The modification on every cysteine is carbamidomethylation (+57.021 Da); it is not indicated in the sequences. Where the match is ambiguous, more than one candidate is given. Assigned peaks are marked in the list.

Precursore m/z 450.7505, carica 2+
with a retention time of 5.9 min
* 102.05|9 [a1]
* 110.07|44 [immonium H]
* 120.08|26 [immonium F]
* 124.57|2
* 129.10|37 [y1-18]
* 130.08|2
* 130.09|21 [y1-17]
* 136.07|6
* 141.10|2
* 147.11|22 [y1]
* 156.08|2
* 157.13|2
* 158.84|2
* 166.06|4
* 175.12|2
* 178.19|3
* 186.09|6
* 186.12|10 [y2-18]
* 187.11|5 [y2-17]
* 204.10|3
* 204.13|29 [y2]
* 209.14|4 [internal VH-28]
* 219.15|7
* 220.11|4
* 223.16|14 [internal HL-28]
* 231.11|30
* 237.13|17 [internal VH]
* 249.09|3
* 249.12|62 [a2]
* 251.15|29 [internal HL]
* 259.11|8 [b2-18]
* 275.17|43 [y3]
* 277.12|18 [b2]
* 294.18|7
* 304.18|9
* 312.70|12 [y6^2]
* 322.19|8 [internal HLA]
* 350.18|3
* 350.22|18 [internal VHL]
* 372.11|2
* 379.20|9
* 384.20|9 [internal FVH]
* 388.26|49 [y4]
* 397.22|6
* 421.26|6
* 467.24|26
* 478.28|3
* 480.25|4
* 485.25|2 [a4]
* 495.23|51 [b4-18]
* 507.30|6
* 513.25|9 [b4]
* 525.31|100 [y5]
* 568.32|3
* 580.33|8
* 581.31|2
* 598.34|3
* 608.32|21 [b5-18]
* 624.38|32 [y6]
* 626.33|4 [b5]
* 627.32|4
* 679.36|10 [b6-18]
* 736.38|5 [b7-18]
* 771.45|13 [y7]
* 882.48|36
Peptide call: EFVHLAGK (prob. 99%)
Theoretical neutral mass: 899.4865 Da
Matched intensity: 77%
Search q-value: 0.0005
Measured neutral mass: 899.486 Da
Order taken from the database: none

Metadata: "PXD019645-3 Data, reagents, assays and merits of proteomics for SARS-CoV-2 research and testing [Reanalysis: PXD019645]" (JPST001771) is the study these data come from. The study provides deep proteomes of cell line models used in SARS-CoV-2 research (Calu-3, Caco-2, ACE2-transfected A549, Vero E6) and follows proteome changes upon SARS-CoV-2 infection of Vero E6 cells. It also builds spectral libraries for DIA and PRM assays of viral proteins. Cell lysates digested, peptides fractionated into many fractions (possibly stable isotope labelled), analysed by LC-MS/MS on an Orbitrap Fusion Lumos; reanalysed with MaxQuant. Experimental condition: material: cells. Protease used: trypsin. Instrument = Orbitrap Fusion Lumos.